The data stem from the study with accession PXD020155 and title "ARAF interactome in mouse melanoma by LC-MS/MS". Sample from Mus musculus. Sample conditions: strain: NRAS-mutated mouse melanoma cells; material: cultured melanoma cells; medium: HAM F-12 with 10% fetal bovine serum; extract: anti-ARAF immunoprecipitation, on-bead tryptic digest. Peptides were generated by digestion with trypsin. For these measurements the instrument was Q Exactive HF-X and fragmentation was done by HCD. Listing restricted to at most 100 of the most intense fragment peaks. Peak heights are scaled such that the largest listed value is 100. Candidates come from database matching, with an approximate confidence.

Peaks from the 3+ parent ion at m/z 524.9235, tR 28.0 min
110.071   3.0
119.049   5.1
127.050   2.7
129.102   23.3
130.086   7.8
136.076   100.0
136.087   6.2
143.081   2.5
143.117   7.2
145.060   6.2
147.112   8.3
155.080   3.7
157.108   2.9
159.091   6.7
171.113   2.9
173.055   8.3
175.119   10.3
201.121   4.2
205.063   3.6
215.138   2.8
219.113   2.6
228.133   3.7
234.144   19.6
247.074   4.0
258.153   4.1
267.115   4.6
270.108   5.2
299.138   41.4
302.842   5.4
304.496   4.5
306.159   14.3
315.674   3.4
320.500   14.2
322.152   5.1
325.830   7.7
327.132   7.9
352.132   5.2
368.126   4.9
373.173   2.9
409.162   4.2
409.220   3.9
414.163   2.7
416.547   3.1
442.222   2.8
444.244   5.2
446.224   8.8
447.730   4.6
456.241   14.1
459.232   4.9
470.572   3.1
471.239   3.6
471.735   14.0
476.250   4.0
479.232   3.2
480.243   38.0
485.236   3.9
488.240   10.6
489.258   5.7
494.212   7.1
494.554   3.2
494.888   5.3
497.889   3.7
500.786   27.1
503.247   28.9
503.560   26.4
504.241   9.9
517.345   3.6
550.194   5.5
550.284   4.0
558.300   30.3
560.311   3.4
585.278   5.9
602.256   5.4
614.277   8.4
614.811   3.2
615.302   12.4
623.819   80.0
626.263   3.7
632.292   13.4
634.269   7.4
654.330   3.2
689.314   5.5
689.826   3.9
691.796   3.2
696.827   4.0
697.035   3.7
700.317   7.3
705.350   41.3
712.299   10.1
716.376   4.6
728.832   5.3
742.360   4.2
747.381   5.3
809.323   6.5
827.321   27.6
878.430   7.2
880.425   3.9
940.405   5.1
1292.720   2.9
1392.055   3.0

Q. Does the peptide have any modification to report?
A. No, there is none to report.

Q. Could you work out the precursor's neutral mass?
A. Taking the proton mass 1.00728 off the m/z and then multiplying by 3 gives 1571.749 Da.

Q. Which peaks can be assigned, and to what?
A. 175.119 y(1) +R, 315.674 y(5)²⁺, 444.244 y(7)²⁺ +KE, 500.786 y(8)²⁺ +L, 558.300 y(9)²⁺ +D, 623.819 y(10)²⁺ +M, 705.350 y(11)²⁺ +Y, 470.572 y(11)³⁺, 327.132 b(2) +YY, 157.108 y(1)-H2O, 742.360 y(6)-NH3, 614.811 y(10)-H2O²⁺, 615.302 y(10)-NH3²⁺, 299.138 a(2), 136.076 immonium Y

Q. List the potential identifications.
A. {"YYMDLKENQRGR": "secure, 99%"}